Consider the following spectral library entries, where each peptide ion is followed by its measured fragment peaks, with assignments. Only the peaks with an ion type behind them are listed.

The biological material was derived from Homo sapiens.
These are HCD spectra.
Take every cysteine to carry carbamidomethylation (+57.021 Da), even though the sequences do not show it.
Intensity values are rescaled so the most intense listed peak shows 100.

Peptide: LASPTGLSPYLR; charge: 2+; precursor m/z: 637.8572
136.075 (11) Imm-Y, 157.097 (14) internal SP-CO, 157.133 (24) a2, 159.076 (15) internal AS
171.112 (14) internal GL, 173.128 (7) internal LS-CO, 175.119 (19) y1, 185.092 (11) internal SP
185.128 (47) b2, 199.107 (16) internal PT, 201.123 (3) internal LS, 233.128 (6) internal PY-CO
238.118 (3) internal ASP-H2O, 254.149 (9) b3-H2O, 256.128 (7) internal ASP, 261.121 (12) internal PY
268.127 (6) internal SPT-H2O, 272.159 (21) b3, 286.138 (4) internal SPT, 341.217 (7) a4
343.160 (6) internal SPTG, 369.213 (11) b4, 444.749 (17) y8-H2O^2, 456.245 (11) internal PTGLS
493.275 (6) y9-H2O^2, 502.280 (100) y9^2, 531.292 (3) y4-NH3, 536.792 (57) y10-H2O^2
545.796 (30) y10^2, 548.318 (50) y4, 635.348 (90) y5, 748.431 (27) y6
805.453 (93) y7, 906.501 (61) y8, 1003.553 (79) y9, 1090.585 (34) y10
1161.621 (9) y11
Match confidence: 99%